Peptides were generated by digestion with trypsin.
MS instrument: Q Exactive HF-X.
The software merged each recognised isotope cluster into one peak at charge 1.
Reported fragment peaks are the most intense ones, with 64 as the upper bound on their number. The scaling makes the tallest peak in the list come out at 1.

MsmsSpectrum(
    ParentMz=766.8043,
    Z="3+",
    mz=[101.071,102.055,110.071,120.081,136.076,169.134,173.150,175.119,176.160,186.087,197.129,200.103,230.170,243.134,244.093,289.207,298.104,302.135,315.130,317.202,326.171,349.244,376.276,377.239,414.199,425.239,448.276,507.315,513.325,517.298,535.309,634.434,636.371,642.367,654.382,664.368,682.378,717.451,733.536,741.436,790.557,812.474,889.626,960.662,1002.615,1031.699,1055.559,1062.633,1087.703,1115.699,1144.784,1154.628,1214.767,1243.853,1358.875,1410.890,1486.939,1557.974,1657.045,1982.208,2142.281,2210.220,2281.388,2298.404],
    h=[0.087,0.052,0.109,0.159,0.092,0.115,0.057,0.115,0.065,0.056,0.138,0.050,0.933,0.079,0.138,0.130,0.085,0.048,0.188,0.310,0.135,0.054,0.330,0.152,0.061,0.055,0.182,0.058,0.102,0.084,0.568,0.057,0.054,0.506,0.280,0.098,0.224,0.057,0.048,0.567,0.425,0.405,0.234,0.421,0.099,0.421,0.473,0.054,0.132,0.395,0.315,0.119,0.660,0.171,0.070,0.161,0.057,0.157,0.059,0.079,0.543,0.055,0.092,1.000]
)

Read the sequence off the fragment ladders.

The precursor ion (m/z 766.8043, charge 3+) has a neutral mass of 2297.391 Da.

y ladder (C-terminus first), start = water + proton (19.018):
y1 376.276: +357.258 = K(+229.16)
y2 733.536: +357.260 = K(+229.16)
y3 790.557: +57.021 = G
y4 889.626: +99.069 = V
y5 960.662: +71.036 = A
y6 1031.699: +71.037 = A
y7 1144.784: +113.085 = L/I
y8 1243.853: +99.069 = V
y9 1358.875: +115.022 = D
y10 1486.939: +128.064 = Q
y11 1557.974: +71.035 = A
y12 1657.045: +99.071 = V
y(n) 1982.208: +325.163 = an open gap
From: last y ion; to: whole peptide (MH+); difference: 316.19 = S with the terminal +229.16

b ladder from the N-terminus, baseline proton = 1.007:
b1 317.202: +316.195 = S with the terminal +229.16
b3 513.325: +196.123 = possibly P + V (order not shown)
b4 642.367: +129.042 = E
b5 741.436: +99.069 = V
b6 812.474: +71.038 = A
b8 1055.559: +243.085 = possibly D + Q, or E + N, or G + W (order not shown)
b9 1154.628: +99.069 = V

Putting the steps together: (+229.16)-S[196.123 Da]EVAQDVLAAVGK(+229.16)K(+229.16). This is not a full sequence. Read L as L or I.

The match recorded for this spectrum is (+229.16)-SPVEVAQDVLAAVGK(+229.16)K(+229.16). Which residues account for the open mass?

PV accounts for the 196.123 gap (calc. 196.121).
Calculated mass 2297.393 Da; observed 2297.391 Da.

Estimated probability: 99%
Annotated peaks:
  2298.404 prec
  230.170 cleaved tag
  741.436 b5
  642.367 b4
  1055.559 b8
  790.557 y3
  960.662 y5
  1031.699 y6
  812.474 b6
  376.276 y1
  1144.784 y7
  317.202 b1
  889.626 y4
  315.130 int(AQD)
  1243.853 y8
  1557.974 y11
  244.093 int(QD)
  197.129 int(PV)
  326.171 int(PVE)
  289.207 a1
  1154.628 b9
  169.134 int(PV-CO)
  513.325 b3
  101.071 immonium Q
  1982.208 y15
  1358.875 y9
  414.199 int(VAQD)
  1657.045 y12
  1486.939 y10
  425.239 int(PVEV)
  102.055 immonium E
  200.103 int(AQ)
  733.536 y2